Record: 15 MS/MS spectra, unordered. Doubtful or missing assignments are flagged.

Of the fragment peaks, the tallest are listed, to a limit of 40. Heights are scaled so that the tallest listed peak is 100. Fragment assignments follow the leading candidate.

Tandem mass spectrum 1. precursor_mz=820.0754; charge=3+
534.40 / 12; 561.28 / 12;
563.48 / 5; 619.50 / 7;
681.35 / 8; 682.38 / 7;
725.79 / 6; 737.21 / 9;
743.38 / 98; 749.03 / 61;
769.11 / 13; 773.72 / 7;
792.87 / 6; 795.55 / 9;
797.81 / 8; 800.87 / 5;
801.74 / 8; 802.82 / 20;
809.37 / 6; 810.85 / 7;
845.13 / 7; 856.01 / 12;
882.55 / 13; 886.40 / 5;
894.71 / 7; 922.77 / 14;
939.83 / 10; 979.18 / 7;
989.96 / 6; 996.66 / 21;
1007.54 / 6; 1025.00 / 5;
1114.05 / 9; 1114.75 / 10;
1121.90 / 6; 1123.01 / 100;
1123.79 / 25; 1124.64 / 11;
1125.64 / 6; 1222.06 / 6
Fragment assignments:
534.40 → y4+
681.35 → y5+ +F
795.55 → y6+ +N
882.55 → y7+ +S
996.66 → y8+ +N
619.50 → y10++ +LQ
769.11 → y13++ +ADI
939.83 → y16++ +DIL
1025.00 → y18++ +AV
1123.01 → y20++ +PV
922.77 → b9+
894.71 → a9+
Peptide call: DVPVAVDILADILQNSNFDEDR [confident, 99%]
Share of listed intensity explained: 36%; Bond coverage: 10 of 21; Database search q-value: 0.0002

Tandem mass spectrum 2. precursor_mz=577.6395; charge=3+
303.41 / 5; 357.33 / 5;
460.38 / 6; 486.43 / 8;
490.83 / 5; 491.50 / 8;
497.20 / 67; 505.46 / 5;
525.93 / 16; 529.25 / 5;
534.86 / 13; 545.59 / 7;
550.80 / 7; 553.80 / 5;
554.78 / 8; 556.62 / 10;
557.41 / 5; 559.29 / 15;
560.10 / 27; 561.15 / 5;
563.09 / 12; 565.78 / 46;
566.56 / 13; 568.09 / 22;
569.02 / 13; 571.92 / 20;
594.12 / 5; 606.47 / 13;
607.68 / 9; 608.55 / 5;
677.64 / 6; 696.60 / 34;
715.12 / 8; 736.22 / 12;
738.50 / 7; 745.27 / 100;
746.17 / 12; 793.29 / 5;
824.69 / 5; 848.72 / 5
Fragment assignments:
303.41 → y2+ +RK
505.46 → y4+ +SD
606.47 → y5+ +T
568.09 → y11++
696.60 → y13++ +TR
745.27 → y14++ +P
497.20 → y14+++
534.86 → y15+++ +L
715.12 → b14++
554.78 → b11-NH3++ or b11-H2O++
571.92 → parent-H2O+++
Peptide call: ELPTRPTASTATSDRK [confident, 99%]
Share of listed intensity explained: 50%; Bond coverage: 7 of 15; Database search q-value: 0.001

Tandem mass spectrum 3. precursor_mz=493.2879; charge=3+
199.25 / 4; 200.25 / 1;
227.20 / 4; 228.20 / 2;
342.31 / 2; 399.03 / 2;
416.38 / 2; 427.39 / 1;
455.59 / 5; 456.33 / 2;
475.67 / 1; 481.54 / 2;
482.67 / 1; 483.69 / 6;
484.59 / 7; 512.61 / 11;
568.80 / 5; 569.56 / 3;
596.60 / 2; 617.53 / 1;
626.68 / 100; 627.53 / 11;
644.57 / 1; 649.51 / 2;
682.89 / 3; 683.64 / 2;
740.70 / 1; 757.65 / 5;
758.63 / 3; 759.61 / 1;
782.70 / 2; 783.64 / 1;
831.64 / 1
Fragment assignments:
512.61 → y9++
626.68 → y11++ +DI
455.59 → b4+
568.80 → b5+ +L
Peptide call: LIDILNPQNKPGR [probable, 90%]
Share of listed intensity explained: 61%; Bond coverage: 3 of 12; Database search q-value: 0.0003

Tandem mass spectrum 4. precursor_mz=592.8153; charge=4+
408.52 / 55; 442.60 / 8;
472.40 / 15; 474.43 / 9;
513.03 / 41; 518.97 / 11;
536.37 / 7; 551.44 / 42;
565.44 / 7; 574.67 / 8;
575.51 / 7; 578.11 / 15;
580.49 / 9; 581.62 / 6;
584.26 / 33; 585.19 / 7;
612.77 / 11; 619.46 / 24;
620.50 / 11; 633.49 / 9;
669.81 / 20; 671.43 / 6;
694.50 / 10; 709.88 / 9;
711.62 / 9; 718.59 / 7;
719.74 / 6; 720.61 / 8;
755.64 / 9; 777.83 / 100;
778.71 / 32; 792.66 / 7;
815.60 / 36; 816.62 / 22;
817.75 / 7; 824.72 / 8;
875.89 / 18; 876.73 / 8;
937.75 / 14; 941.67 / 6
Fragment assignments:
472.40 → y4+
619.46 → y5+ +F
718.59 → y6+ +V
815.60 → y7+ +P
408.52 → y7++
755.64 → b6+
442.60 → b7++ +K
612.77 → b11++
669.81 → b12++ +N
777.83 → b14++ +TD
518.97 → b14+++
551.44 → b15+++ +P
875.89 → b16++ +V
584.26 → b16+++
633.49 → b17+++ +F
620.50 → y5+ M+1
816.62 → y7+ M+1
Peptide call: RWADILKPGSVNTDPVFPNNK [confident, 99%]
Share of listed intensity explained: 64%; Bond coverage: 8 of 20; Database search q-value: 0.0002

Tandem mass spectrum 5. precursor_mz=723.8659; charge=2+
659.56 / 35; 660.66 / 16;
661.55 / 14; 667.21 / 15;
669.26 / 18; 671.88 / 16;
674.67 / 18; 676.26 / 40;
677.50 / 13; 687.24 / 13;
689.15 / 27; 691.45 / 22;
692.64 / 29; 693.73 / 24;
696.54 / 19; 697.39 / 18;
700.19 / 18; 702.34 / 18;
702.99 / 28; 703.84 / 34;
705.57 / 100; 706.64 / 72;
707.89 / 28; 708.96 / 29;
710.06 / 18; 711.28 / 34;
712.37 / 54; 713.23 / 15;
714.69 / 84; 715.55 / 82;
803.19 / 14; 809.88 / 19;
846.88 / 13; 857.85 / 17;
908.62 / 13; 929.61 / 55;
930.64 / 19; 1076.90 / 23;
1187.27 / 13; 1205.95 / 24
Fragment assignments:
929.61 → y8+
1076.90 → y9+ +F
1205.95 → y10+ +E
714.69 → parent-H2O++
930.64 → y8+ M+1
Peptide call: KIEFPNPTEESR [probable, 90%]
Share of listed intensity explained: 18%; Bond coverage: 3 of 11; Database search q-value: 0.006

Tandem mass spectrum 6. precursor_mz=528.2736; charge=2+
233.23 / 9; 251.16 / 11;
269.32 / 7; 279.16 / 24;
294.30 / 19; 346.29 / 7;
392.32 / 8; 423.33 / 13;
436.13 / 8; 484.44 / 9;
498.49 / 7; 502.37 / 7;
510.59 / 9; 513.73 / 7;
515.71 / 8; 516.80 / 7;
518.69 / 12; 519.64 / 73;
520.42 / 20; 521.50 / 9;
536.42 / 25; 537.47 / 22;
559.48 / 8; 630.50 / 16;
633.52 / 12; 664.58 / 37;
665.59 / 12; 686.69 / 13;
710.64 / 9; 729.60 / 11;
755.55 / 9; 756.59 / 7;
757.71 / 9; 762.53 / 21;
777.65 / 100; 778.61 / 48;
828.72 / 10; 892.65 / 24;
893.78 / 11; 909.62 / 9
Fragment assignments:
294.30 → y2+ +FK
423.33 → y3+ +E
536.42 → y4+ +L
664.58 → y5+ +Q
777.65 → y6+ +L
892.65 → y7+ +D
279.16 → b2+ +YD
392.32 → b3+ +L
633.52 → b5+ +QL
762.53 → b6+ +E
909.62 → b7+ +F
502.37 → b4-H2O+
519.64 → parent-H2O++
665.59 → y5+ M+1
778.61 → y6+ M+1
893.78 → y7+ M+1
Peptide call: YDLQLEFK [confident, 99%]
Share of listed intensity explained: 65%; Bond coverage: 7 of 7; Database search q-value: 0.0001

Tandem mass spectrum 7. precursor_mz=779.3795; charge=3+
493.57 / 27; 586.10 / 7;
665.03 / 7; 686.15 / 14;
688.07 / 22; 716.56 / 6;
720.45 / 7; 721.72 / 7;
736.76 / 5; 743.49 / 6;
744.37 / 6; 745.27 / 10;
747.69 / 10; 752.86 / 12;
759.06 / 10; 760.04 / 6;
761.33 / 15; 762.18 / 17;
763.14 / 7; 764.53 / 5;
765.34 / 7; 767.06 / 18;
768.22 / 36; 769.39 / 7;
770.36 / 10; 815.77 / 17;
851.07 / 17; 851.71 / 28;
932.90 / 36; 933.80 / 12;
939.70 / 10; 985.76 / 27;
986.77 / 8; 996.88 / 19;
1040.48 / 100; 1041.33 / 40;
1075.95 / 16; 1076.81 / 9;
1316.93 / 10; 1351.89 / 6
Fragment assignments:
720.45 → y6+
493.57 → y9++ +PPA
586.10 → y11++ +GK
686.15 → y13++ +AE
736.76 → y14++ +T
815.77 → y16++ +AS
851.07 → y17++ +A
932.90 → y18++ +Y
996.88 → y19++ +Q
1040.48 → y20++ +S
1075.95 → y21++ +A
761.33 → b7-NH3+
764.53 → b15-H2O++
Peptide call: WASQYAASTAEGKPPAEPSM(ox)LK [confident, 99%]
Share of listed intensity explained: 44%; Bond coverage: 11 of 21; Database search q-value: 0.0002

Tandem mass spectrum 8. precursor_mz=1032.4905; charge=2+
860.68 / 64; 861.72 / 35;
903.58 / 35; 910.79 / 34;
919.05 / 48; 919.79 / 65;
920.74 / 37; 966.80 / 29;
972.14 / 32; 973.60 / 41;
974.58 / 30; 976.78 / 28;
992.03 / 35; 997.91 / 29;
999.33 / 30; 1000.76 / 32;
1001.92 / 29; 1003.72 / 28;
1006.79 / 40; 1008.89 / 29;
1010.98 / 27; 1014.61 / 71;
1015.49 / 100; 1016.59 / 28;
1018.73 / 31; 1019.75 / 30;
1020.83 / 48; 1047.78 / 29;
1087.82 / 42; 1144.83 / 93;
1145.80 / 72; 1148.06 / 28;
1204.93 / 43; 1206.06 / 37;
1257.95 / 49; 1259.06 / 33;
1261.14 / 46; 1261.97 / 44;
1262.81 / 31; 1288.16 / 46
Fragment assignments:
860.68 → y6+
973.60 → y7+ +L
1087.82 → y8+ +N
1144.83 → y9+ +G
1257.95 → y10+ +L
1204.93 → b11+
966.80 → y16-H2O++
861.72 → y6+ M+1
974.58 → y7+ M+1
1145.80 → y9+ M+1
1206.06 → b11+ M+1
1259.06 → y10+ M+1
Peptide call: NIYTGEELGNLYM(ox)EFVR [probable, 90%]
Share of listed intensity explained: 34%; Bond coverage: 5 of 16; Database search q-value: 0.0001

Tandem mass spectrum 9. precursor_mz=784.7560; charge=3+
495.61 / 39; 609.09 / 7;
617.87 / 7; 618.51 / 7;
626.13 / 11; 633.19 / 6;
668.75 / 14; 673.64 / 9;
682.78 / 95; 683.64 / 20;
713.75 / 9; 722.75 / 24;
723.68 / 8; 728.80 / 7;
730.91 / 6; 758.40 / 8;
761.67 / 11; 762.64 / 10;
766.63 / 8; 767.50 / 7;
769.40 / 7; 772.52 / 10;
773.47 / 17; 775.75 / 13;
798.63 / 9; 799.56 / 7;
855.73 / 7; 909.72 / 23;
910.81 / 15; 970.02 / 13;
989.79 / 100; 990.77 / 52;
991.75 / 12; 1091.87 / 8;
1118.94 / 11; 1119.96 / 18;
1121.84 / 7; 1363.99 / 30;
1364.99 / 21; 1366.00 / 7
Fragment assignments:
989.79 → y9+
495.61 → y9++
1118.94 → y10+ +E
722.75 → y13++ +PDL
909.72 → b8+
1121.84 → b10+ +PD
1363.99 → b12+ +LE
682.78 → b12++
761.67 → y7-H2O+
713.75 → y13-H2O++
609.09 → b11-H2O++
673.64 → b12-H2O++
910.81 → b8+ M+1
990.77 → y9+ M+1
1364.99 → b12+ M+1
Peptide call: LPHISDVFPDLEPLPTTFSVK [probable, 90%]
Share of listed intensity explained: 65%; Bond coverage: 4 of 20; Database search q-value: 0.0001

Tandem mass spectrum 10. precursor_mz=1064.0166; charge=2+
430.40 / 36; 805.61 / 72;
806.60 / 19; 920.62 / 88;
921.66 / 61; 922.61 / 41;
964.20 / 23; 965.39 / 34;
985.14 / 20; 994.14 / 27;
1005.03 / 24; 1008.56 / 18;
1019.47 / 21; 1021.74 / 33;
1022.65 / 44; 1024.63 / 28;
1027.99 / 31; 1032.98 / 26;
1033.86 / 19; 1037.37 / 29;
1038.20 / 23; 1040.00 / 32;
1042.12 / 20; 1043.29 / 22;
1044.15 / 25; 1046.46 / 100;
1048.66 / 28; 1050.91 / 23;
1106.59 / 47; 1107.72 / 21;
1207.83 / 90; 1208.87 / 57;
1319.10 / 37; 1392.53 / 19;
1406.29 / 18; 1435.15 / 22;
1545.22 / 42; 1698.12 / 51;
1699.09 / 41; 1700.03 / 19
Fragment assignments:
430.40 → y4+
805.61 → y7+ +PFM
920.62 → y8+ +D
1106.59 → y9+ +W
965.39 → y17++
1008.56 → y18++ +S
1021.74 → b10+
1207.83 → b11+ +W
1698.12 → b15+
806.60 → y7+ M+1
921.66 → y8+ M+1
1107.72 → y9+ M+1
1208.87 → b11+ M+1
1699.09 → b15+ M+1
Peptide call: (pyro)-QSSPLSPLDLWDPFMPASR [probable, 90%]
Share of listed intensity explained: 47%; Bond coverage: 6 of 18; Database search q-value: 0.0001

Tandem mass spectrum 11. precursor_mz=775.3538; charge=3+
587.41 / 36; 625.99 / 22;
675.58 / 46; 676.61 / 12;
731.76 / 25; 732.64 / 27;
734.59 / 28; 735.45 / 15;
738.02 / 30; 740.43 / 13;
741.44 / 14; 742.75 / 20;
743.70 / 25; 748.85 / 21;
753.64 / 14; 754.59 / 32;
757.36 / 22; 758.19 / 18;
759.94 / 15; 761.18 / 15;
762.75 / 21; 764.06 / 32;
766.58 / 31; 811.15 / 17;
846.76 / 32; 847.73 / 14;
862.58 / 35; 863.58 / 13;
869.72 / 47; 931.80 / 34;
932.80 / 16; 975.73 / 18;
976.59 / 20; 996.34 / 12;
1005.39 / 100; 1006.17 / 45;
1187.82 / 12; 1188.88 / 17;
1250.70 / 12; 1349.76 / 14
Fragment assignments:
587.41 → y5+
734.59 → y6+ +M(ox)
862.58 → y7+ +Q
1187.82 → y10+ +IVL
1250.70 → b11+
625.99 → b11++
1349.76 → b12+ +V
675.58 → b12++
869.72 → b15++ +LQM(ox)
975.73 → y8+ or b17++
735.45 → y6+ M+1
863.58 → y7+ M+1
Peptide call: ATEM(ox)TAEEEEIVLQM(ox)PDVEK [probable, 90%]
Share of listed intensity explained: 30%; Bond coverage: 6 of 19; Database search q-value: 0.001

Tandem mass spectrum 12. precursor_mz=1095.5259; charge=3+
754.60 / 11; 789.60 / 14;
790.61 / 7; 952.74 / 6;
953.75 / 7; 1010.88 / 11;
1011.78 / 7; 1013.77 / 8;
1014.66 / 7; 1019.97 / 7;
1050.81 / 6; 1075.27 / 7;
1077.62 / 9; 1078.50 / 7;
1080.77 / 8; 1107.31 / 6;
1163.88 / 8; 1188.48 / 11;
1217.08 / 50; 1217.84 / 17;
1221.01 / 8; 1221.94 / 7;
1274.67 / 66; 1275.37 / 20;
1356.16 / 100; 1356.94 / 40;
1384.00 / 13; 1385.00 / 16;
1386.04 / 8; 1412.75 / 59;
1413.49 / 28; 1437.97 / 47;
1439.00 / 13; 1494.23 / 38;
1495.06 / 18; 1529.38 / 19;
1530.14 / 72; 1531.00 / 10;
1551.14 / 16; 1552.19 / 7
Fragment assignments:
1013.77 → y18++
1188.48 → y20++ +YW
1217.08 → y21++ +G
1529.38 → y26++
1019.97 → y26+++
Peptide call: VQAYLYDGYWEDIGTIEAFYHANLGFTK [possible, 60%]

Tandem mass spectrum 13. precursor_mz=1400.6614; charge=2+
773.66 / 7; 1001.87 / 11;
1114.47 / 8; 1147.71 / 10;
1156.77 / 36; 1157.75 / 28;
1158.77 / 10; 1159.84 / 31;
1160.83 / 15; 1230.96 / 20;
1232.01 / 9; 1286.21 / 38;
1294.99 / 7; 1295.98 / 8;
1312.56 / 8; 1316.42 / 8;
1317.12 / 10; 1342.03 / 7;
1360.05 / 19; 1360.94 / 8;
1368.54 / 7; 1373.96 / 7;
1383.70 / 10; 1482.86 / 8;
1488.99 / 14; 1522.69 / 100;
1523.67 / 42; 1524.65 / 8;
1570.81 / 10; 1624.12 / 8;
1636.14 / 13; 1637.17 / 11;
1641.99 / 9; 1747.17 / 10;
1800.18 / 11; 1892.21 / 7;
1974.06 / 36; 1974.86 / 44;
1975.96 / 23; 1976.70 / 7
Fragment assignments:
773.66 → y7+
1001.87 → y9+ +DL
1159.84 → y11+ +GT
1230.96 → y12+ +A
1360.05 → y13+ +E
1488.99 → y14+ +E
1636.14 → y15+ +F
1892.21 → y17+ +QQ
1570.81 → b13+
1641.99 → b14+ +A
1800.18 → b16+ +GT
1342.03 → y13-H2O+
1747.17 → y16-NH3+
1147.71 → b10-H2O+
1294.99 → b11-H2O+
1295.98 → b11-NH3+
1624.12 → b14-H2O+
1160.83 → y11+ M+1
1232.01 → y12+ M+1
1360.94 → y13+ M+1
1637.17 → y15+ M+1
Peptide call: ETPTESTYQQFEEAGTDLGQLLSQK [probable, 90%]
Share of listed intensity explained: 36%; Bond coverage: 8 of 24; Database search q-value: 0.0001

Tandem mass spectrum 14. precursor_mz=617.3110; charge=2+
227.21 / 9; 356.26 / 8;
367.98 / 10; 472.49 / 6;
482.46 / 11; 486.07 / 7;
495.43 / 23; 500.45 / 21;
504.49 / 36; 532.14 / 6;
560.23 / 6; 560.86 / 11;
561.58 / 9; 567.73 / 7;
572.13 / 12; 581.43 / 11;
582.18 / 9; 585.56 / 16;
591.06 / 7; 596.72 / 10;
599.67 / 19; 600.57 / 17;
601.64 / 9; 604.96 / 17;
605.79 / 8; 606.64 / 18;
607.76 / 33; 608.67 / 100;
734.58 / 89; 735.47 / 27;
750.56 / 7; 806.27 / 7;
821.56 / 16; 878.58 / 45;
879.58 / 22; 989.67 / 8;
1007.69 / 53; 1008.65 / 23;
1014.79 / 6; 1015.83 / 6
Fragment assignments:
734.58 → y6+
367.98 → y6++
821.56 → y7+ +S
878.58 → y8+ +G
1007.69 → y9+ +E
504.49 → y9++
560.86 → y10++ +L
227.21 → b2+ +IL
356.26 → b3+ +E
500.45 → b5+ +GS
989.67 → y9-H2O+
495.43 → y9-H2O++
482.46 → b5-H2O+
472.49 → a5+
608.67 → parent-H2O++
735.47 → y6+ M+1
879.58 → y8+ M+1
1008.65 → y9+ M+1
Peptide call: ILEGSPSQQM(ox)K [confident, 99%]
Share of listed intensity explained: 68%; Bond coverage: 5 of 10; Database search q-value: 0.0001

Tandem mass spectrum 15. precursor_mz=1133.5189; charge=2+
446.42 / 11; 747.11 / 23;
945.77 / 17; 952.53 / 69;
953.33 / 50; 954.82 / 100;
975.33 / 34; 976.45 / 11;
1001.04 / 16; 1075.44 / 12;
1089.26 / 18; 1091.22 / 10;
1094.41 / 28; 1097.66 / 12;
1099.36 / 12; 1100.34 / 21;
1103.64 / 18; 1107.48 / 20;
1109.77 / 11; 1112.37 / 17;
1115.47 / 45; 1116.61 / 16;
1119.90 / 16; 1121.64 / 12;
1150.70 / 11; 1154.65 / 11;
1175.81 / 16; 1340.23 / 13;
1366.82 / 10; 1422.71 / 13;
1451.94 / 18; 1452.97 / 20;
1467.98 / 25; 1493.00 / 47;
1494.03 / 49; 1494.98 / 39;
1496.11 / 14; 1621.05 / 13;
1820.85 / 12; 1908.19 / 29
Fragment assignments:
446.42 → y4+
1150.70 → y11+
1366.82 → y13+ +DT
1467.98 → y14+ +T
1908.19 → y18+
954.82 → y18++
1621.05 → b16+
1820.85 → b18+ +LS
945.77 → y18-H2O++
1089.26 → y21-H2O++
Peptide call: ASTVPDEVTDTDTSSNLSPSSR [probable, 90%]
Share of listed intensity explained: 26%; Bond coverage: 6 of 21; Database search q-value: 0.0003

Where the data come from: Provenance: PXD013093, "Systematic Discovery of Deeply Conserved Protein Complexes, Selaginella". Biological source: Selaginella moellendorffii. The protein sample was treated with trypsin for digestion. Instrument: Orbitrap Fusion Lumos. Fragment masses are of low resolution, good to about 0.5 m/z.